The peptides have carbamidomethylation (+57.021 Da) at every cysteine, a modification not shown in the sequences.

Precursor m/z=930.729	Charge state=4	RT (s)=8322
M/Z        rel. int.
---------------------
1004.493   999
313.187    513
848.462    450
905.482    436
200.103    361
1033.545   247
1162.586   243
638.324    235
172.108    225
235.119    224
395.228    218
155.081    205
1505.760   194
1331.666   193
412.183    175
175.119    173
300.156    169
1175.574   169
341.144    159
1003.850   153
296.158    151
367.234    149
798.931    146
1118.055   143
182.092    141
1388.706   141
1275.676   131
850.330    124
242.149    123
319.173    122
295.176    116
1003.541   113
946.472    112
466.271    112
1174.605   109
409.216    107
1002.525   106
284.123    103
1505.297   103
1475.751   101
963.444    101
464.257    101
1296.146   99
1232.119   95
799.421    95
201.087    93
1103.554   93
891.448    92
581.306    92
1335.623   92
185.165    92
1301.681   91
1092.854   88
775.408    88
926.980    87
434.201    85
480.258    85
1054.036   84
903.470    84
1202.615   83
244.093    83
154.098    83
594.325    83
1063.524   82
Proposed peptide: QALVAEVPHLAQIDQVPENAVEALEQGPLGTASFR + a sodium ion in place of a proton (+21.982 Da) (site open)
How sure: high, 90%
Protein match: NADH-quinone oxidoreductase (nuoG, Q5LPS5)
Position in protein: 603-637
Species: Ruegeria pomeroyi
Precursor neutral mass: 3718.887 Da
Fragment ions:
155.08 → internal GP
172.11 → a2
175.12 → y1
182.09 → b2-H2O
200.10 → b2
201.09 → internal AE
235.12 → internal PH
242.15 → internal QI
244.09 → internal DQ
295.18 → b3-H2O
296.16 → b3-NH3
300.16 → internal VAE
313.19 → b3
341.14 → internal PEN
395.23 → b4-NH3
409.22 → y3
412.18 → internal PENA
464.26 → b9-H2O++
466.27 → b5-NH3
480.26 → y4
581.31 → y5
594.33 → b6-H2O
638.32 → y6
798.93 → b15-NH3++
848.46 → y8
891.45 → y17++
905.48 → y9
1003.85 → y28+++
1004.49 → y19++
1033.55 → y10
1054.04 → y20++
1103.55 → y31+++
1118.06 → y21++
1162.59 → y11
1175.57 → y22++
1232.12 → y23++
1275.68 → y12
1296.15 → y24++
1331.67 → y25++

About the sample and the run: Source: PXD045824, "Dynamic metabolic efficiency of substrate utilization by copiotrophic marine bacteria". Organisms in this study: Alteromonas macleodii and Ruegeria pomeroyi DSS-3. Conditions of this sample: strain: DSS-3; material: cells; medium: acetate. Peptides were generated by digestion with trypsin. Acquisition was done on Orbitrap Fusion.